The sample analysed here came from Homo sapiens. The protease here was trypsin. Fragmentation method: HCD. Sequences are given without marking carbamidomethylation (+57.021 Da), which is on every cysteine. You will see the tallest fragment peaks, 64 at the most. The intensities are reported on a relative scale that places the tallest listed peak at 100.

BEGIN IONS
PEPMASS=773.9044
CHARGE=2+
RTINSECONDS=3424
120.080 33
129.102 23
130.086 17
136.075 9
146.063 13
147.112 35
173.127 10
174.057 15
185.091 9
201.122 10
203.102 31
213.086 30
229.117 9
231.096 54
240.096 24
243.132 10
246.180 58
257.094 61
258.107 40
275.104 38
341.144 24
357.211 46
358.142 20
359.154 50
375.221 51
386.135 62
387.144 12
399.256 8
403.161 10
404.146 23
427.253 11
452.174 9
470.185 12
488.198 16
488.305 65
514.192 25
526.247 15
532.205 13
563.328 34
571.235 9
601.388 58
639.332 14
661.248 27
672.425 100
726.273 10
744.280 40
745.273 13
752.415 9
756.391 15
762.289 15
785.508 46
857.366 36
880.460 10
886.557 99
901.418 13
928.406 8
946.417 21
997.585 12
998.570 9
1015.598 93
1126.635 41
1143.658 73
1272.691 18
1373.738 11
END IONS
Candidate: [Acetyl]-MTEQETLALLEVK - near certain
Mods: acetylation on the N-terminus; Molecular formula: C67H115N15O24S; Theoretical neutral mass: 1545.7960 Da; Error: -1.1 ppm; Source protein: Transmembrane protein 79 (TMEM79, Q9BSE2); Protein's organism: Homo sapiens
Fragment ions: 129.102 (y1-H2O), 130.086 (y1-NH3), 146.063 (a1), 147.112 (y1), 174.057 (b1), 201.122 (internal EV-CO), 203.102 (internal TE-CO), 213.086 (internal TE-H2O), 229.117 (internal EV), 231.096 (internal TE), 240.096 (internal EQ-H2O), 243.132 (internal LE), 246.180 (y2), 257.094 (b2-H2O), 258.107 (internal EQ), 275.104 (b2), 341.144 (internal TEQ-H2O), 357.211 (y3-H2O), 359.154 (internal TEQ), 375.221 (y3), 386.135 (b3-H2O), 399.256 (internal TLAL), 404.146 (b3), 427.253 (internal ALLE), 488.198 (internal TEQE), 488.305 (y4), 514.192 (b4-H2O), 532.205 (b4), 563.328 (y10-H2O 2+), 601.388 (y5), 661.248 (b5), 672.425 (y6), 744.280 (b6-H2O), 745.273 (b6-NH3), 762.289 (b6), 785.508 (y7), 857.366 (b7-H2O), 886.557 (y8), 928.406 (b8-H2O), 946.417 (b8), 997.585 (y9-H2O), 998.570 (y9-NH3), 1015.598 (y9), 1126.635 (y10-NH3), 1143.658 (y10), 1272.691 (y11), 1373.738 (y12)